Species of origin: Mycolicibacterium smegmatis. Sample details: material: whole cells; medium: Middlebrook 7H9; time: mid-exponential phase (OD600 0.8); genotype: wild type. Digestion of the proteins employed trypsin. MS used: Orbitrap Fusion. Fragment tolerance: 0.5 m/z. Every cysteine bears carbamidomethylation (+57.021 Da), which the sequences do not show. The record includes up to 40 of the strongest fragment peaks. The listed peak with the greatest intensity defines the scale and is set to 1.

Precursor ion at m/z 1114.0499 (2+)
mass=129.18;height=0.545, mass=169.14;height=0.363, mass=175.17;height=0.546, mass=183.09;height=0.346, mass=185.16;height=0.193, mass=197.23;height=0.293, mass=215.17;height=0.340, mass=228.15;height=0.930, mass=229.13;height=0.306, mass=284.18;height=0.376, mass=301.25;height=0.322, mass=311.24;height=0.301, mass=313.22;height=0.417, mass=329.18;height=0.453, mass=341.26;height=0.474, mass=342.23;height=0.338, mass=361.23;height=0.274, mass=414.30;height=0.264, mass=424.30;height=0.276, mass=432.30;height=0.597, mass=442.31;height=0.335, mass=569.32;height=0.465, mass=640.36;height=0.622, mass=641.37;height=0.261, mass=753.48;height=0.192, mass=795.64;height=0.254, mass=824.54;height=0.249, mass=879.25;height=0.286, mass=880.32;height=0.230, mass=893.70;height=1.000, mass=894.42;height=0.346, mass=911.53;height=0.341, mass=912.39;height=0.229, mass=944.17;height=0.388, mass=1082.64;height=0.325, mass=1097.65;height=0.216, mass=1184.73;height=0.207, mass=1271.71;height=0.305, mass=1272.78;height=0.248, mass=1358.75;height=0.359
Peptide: AGVITPVSACSSGSEAIAHAWR
Certainty: firm, 98%
Close rivals: none found
Modified residues: only the fixed ones
Elemental formula: C95H151N29O31S
Explained intensity: 61%
Source protein: 3-oxoacyl-(Acyl-carrier-protein) synthase 1 KasA (kasA, I7FPP0)
Residues: 162-183
Organism: Mycolicibacterium smegmatis
Precursor neutral mass: 2226.085 Da
Order not fixed by the main ion series: A1-G2, P6-V7, S8-C10, G13-E15
Peak labels: b2 129.18 | y1 175.17 | b3 228.15 | a4 313.22 | b4 341.26 | y2 361.23 | a5 or y3-H2O 414.30 | b5-H2O 424.30 | y3 432.30 | b5 442.31 | y4 569.32 | y5 640.36 | y5 M+1 641.37 | y6 753.48 | y15^2 795.64 | y7 824.54 | y17^2 893.70 | y18^2 944.17 | y10 1097.65 | y11 1184.73 | y12 1271.71 | y12 M+1 1272.78